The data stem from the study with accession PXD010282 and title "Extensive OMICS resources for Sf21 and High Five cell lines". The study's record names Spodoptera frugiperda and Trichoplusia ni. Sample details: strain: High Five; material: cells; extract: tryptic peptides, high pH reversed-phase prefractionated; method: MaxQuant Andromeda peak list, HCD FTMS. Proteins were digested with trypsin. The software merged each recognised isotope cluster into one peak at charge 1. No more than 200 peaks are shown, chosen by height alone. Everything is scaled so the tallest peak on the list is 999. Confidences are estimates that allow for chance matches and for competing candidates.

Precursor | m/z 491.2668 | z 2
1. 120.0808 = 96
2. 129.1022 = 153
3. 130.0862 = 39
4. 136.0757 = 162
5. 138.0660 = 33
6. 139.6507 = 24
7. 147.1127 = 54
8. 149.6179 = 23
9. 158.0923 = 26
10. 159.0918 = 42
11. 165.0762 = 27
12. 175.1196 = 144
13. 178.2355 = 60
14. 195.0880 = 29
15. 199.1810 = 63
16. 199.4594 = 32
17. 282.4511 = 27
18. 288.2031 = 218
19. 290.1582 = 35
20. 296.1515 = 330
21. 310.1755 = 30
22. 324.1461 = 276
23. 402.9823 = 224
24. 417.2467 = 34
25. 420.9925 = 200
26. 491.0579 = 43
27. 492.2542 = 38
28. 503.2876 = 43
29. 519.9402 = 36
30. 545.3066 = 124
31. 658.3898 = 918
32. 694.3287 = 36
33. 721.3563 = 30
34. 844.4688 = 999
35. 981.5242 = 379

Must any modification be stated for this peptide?
No reportable modification.

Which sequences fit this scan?
HWLQELR
Confidence: almost certain, 99%
Runners-up: -

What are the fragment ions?
  844.47 y6
  658.39 y5
  981.52 prec
  296.15 a2
  324.15 b2
  288.20 y2
  175.12 y1
  545.31 y4
  159.09 Imm-W
  694.33 b5
  417.25 y3
  158.09 y1-NH3

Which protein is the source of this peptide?
Ras-related protein Rab-24-like (LOC118281046, A0A2H1V5D4, Spodoptera frugiperda), residues 100 to 106 (other genes whose proteins hold it: 2).

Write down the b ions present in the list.
b2 and b5.

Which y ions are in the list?
y1, y2, y3, y4, y5 and y6.

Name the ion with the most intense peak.
m/z 844.4688: y6, the last 6 residues (WLQELR), charge 1+.